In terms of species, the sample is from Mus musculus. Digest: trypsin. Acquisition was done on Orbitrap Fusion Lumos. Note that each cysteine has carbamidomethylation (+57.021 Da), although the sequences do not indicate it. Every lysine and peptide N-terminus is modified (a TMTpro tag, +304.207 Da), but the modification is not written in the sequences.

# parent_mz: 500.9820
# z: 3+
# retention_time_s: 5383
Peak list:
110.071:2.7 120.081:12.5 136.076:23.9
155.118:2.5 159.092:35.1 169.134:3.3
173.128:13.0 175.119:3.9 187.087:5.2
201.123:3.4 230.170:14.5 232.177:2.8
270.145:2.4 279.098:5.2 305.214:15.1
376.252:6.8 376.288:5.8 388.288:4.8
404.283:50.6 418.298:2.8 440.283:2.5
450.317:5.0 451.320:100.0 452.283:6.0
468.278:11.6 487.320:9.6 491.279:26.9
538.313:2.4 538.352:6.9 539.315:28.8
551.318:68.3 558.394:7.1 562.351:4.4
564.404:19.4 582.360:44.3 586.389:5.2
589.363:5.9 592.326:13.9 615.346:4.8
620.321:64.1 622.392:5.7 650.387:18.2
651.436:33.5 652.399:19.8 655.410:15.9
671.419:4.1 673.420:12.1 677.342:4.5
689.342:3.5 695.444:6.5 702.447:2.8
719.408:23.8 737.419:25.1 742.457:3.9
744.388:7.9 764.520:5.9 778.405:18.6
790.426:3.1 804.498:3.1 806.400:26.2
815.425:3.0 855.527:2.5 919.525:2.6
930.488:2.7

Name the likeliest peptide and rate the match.
VM[+15.9949]VSISLK
Match probability: 0.99
Also possible: none in contention

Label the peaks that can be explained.
  305.214 whole tag
  376.288 a1
  404.283 b1
  451.320 y1
  487.320 b2-CH4SO
  551.318 b2
  564.404 y2
  586.389 b3-CH4SO
  622.392 a3
  650.387 b3
  651.436 y3
  673.420 b4-CH4SO
  719.408 b4-H2O
  737.419 b4
  764.520 y4
  919.525 b6-H2O

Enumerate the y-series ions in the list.
y1, y2, y3 and y4.

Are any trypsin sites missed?
There are none.

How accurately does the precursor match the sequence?
0.0 ppm, based on a calculated m/z of 500.9820.

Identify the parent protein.
Actin-related protein 2/3 complex subunit 2 (Arpc2, Q9CVB6), residues 55 to 62.